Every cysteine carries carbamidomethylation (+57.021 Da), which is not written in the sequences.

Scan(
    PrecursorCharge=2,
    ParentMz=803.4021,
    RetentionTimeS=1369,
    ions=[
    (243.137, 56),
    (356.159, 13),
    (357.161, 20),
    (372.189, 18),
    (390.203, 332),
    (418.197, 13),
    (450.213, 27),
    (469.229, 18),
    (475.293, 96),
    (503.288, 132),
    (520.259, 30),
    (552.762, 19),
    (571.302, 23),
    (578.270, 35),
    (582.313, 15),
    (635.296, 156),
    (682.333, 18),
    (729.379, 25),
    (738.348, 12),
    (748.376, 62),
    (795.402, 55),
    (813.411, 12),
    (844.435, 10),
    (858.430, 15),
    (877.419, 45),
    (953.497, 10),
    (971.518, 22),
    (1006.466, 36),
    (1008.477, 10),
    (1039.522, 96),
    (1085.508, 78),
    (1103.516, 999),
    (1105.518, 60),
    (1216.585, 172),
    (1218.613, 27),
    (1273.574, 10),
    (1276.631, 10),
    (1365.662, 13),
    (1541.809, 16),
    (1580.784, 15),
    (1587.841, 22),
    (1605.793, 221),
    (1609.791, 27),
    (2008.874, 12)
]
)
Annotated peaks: y3 450.213, y4 578.270, y5 635.296, y6 748.376, y7 877.419, y8 1006.466, y9 1103.516, y10 1216.585, y11^2 682.333, b2 243.137, b3 390.203, b4 503.288, b6 729.379, b7 858.430, b8 971.518, y9-CH4SO 1039.522, y9-H2O 1085.508, y12-NH3^2 738.348, b3-H2O 372.189, b8-H2O 953.497, a4 475.293, p 1605.793, int(LPEE) 469.229
Suggested sequence: LEFLPEEIGQM[Oxidation]QR (confidence 99%)
Elemental formula: C70H112N18O23S
Calculated mass: 1604.7868 Da
Precursor mass error: +1.7 ppm
Order not shown by the fragments: L1-E2, M11-R13

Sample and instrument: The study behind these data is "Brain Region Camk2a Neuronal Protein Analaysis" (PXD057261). Material from Mus musculus was analysed. The sample: extract: BONCAT-labelled protein enrichment (DBCO beads). Proteins were cut into peptides with trypsin. For these measurements the instrument was timsTOF Pro.